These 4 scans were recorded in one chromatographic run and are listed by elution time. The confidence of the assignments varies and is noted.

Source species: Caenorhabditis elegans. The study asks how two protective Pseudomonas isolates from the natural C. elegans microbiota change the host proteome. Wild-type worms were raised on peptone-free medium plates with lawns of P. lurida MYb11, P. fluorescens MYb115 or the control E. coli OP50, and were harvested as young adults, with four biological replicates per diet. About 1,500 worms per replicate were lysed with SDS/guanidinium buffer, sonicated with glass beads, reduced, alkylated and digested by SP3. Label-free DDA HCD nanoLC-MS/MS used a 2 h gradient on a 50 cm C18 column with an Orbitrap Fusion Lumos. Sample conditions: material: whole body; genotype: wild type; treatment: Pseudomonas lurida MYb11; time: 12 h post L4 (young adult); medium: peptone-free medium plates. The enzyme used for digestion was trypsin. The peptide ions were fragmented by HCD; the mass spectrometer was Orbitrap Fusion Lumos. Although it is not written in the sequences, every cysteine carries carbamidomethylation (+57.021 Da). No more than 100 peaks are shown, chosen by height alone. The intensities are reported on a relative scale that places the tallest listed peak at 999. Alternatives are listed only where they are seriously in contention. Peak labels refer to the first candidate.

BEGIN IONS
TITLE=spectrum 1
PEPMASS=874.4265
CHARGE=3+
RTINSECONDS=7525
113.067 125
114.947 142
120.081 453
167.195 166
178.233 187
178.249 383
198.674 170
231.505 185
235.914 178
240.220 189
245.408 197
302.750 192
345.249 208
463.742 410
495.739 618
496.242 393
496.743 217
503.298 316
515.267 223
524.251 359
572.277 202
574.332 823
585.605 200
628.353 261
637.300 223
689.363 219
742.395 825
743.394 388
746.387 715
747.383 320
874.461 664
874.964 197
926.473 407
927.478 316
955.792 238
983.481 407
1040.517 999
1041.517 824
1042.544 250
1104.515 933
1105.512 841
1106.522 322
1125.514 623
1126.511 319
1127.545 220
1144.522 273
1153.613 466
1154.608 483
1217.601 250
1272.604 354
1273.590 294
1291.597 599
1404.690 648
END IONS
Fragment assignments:
mz,ion
120.081,Imm-F
463.742,y10-CH4SO++
495.739,y10++
496.242,y10++ M+1
496.743,y10++ M+2
503.298,y5
515.267,b4
524.251,y11++
572.277,b10++
574.332,y6
628.353,b5
637.300,b11-NH3++
689.363,y7
742.395,b6
743.394,b6 M+1
746.387,y8
747.383,y8 M+1
926.473,y10-CH4SO
927.478,y10-CH4SO M+1
1040.517,y12-CH4SO
1041.517,y12-CH4SO M+1
1104.515,y12
1105.512,y12 M+1
1106.522,y12 M+2
1125.514,b10-H2O
1126.511,b10-H2O M+1
1217.601,y13
1272.604,b11-H2O
1273.590,b11-NH3
Peptide: TIYHLNPCGSFIIGGPM(ox)GDAGLTGR with an M+1 precursor
Confidence: probable
Close rivals: TIYHLNPCGSFIIGGP(ox)MGDAGLTGR with an M+1 precursor [unlikely]
Calculated mass: 2619.2574 Da
Neutral mass: 2620.258 Da (M+1 peak)

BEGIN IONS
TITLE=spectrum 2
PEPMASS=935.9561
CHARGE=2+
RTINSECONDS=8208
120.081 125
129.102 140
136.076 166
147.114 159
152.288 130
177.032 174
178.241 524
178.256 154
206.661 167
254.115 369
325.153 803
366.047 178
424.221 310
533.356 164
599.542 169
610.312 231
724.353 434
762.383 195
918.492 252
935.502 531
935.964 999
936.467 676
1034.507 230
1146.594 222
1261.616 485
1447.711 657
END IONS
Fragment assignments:
mz,ion
120.081,Imm-F
129.102,y1-H2O
147.114,y1
254.115,b3
325.153,b4
424.221,b5
610.312,b6
724.353,y12++
762.383,y7
918.492,y8
935.964,parent++
936.467,parent++ M+1
1146.594,y10
1261.616,y11
1447.711,y12
Peptide: VN(-nh3)GAVWDLDRPFEGNAK
Confidence: likely
Neutral mass: 1869.898 Da

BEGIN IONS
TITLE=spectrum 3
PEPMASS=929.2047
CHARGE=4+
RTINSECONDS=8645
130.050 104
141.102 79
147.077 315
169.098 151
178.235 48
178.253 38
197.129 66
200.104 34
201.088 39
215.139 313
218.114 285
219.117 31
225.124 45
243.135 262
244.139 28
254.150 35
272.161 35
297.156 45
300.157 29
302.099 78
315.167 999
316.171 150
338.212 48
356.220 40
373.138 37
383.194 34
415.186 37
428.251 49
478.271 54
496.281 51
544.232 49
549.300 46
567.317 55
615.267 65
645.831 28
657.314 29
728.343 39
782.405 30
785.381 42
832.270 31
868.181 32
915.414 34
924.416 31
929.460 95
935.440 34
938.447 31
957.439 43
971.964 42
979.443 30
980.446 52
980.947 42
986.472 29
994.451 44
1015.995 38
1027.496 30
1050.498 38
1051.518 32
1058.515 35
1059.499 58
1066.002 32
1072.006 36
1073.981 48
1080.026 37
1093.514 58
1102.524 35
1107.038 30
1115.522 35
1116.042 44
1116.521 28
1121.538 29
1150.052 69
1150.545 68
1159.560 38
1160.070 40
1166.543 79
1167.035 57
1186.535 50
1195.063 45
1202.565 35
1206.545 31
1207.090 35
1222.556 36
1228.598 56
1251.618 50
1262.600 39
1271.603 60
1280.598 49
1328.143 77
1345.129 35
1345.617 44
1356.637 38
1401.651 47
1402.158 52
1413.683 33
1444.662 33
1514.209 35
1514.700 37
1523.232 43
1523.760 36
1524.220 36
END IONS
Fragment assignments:
mz,ion
130.050,y1-NH3
141.102,int PA-CO
147.077,y1
169.098,int PA
200.104,y2-H2O
201.088,y2-NH3
215.139,a2
218.114,y2
219.117,y2 M+1
225.124,b2-H2O
243.135,b2
244.139,b2 M+1
254.150,int LGT-H2O
272.161,int LGT
297.156,y3-H2O
300.157,int IAN(deam)
302.099,int N(deam)GE
315.167,y3
316.171,y3 M+1
338.212,b3-H2O
356.220,b3
373.138,int AN(deam)GE
415.186,int N(deam)GEI
428.251,y4
496.281,b5-H2O
567.317,b6-H2O
782.405,b8-H2O
1271.603,b24-NH3++
1328.143,b25-NH3++
1514.209,b29-NH3++
1514.700,b29-NH3++ M+1
Peptide: EILGTAQSVGCTIDGQHPHDIIESIAN(deam)GEIEIPAQ
Confidence: possible
Close rivals: EILGTAQSVGCTIDGQ(deam)HPHDIIESIANGEIEIPAQ [unlikely]
Neutral mass: 3712.790 Da

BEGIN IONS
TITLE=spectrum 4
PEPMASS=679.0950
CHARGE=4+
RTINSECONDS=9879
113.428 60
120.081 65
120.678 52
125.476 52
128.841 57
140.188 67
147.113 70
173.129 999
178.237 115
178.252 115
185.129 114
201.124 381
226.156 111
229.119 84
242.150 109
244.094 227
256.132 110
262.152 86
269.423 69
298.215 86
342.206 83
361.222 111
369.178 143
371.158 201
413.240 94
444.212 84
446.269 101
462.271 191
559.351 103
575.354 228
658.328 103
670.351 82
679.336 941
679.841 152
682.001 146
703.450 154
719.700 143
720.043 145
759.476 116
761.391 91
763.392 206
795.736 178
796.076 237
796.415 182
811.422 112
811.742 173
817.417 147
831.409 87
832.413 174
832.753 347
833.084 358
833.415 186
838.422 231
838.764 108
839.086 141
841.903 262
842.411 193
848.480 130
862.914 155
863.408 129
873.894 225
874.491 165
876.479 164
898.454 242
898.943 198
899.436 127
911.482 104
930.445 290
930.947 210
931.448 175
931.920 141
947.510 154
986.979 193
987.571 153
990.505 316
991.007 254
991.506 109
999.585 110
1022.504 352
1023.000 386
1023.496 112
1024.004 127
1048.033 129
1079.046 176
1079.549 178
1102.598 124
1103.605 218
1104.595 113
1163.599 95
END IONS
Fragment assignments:
mz,ion
173.129,a2
185.129,int IA
201.124,b2
229.119,int DI
242.150,int LQ
244.094,int QD
262.152,y2
298.215,int IIA
342.206,int DII
361.222,y3
413.240,int DIIA
444.212,b4
462.271,y4
575.354,y5
658.328,y17+++
682.001,y18+++
703.450,y6
719.700,y19+++
795.736,y21+++
796.076,y21+++ M+1
796.415,y21+++ M+2
838.422,y22+++
841.903,y15-CH4SO++
842.411,y15-CH4SO++ M+1
873.894,y15++
930.445,y16++
930.947,y16++ M+1
931.448,y16++ M+2
947.510,y8
986.979,y17++
990.505,y18-CH4SO++
991.007,y18-CH4SO++ M+1
991.506,y18-CH4SO++ M+2
1022.504,y18++
1023.000,y18++ M+1
1023.496,y18++ M+2
1024.004,y18++ M+3
1079.046,y19++
1079.549,y19++ M+1
1163.599,y10
Peptide: SLQDIIAILGM(ox)DELSEEDKLTVSR plus a sodium ion in place of a proton (+21.982 Da), site not determined
Confidence: probable
Neutral mass: 2712.351 Da